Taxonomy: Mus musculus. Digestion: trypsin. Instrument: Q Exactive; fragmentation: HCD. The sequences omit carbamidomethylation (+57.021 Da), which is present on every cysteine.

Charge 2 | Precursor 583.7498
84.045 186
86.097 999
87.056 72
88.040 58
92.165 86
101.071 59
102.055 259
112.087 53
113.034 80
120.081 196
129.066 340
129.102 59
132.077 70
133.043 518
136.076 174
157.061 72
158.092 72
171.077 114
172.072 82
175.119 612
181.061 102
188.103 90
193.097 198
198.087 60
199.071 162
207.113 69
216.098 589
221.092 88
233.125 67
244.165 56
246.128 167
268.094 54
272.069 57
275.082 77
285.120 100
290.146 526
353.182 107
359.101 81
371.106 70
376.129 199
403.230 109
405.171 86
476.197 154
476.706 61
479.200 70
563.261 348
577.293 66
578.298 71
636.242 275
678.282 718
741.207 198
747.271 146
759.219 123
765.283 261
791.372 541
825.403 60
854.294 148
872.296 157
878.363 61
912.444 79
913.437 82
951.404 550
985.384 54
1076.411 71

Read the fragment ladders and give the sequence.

Converting the precursor at m/z 583.7498 (2+) to neutral mass gives 1165.485 Da.

From the C-terminus, the y series, with water plus one proton (19.018) as its origin:
y1 175.119: +156.101 = R
y2 290.146: +115.027 = D
y3 403.230: +113.084 = L/I
y4 563.261: +160.031 = C(+57.02)
y5 678.282: +115.021 = D
y6 791.372: +113.090 = L/I
y7 951.404: +160.032 = C(+57.02)
From the final y ion to the whole peptide (MH+): 215.09 = a gap that fits N + T, or Q + S (order open)

b ladder, starting at 1.007 for a proton, read from the N-terminus:
b2 216.098: +215.091 = a gap that fits N + T, or Q + S (order open)
b3 376.129: +160.031 = C(+57.02)

Sequence with mass gaps: [215.091 Da]CLDCLDR. I and L are not distinguished.

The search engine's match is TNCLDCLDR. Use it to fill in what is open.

The gap of 215.091 is TN, calculated 215.091.
The peptide's calculated mass is 1165.486 Da.

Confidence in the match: almost certain
Labelled peaks: [(86.097, "imm L/I"), (87.056, "imm N"), (88.040, "imm D"), (112.087, "imm R-NH3"), (133.043, "imm C(cam)"), (158.092, "y1-NH3"), (175.119, "y1"), (188.103, "a2"), (198.087, "b2-H2O"), (199.071, "b2-NH3"), (216.098, "b2"), (275.082, "NC internal"), (290.146, "y2"), (359.101, "b3-NH3"), (376.129, "b3"), (403.230, "y3"), (563.261, "y4"), (678.282, "y5"), (791.372, "y6"), (951.404, "y7")]
Likely co-fragmented peptide: ECCHGDLLECADDR/3 at m/z 583.89, with y3 405.171, y5 636.242, b6 759.219, y6 765.283, y7 878.363, b8 985.384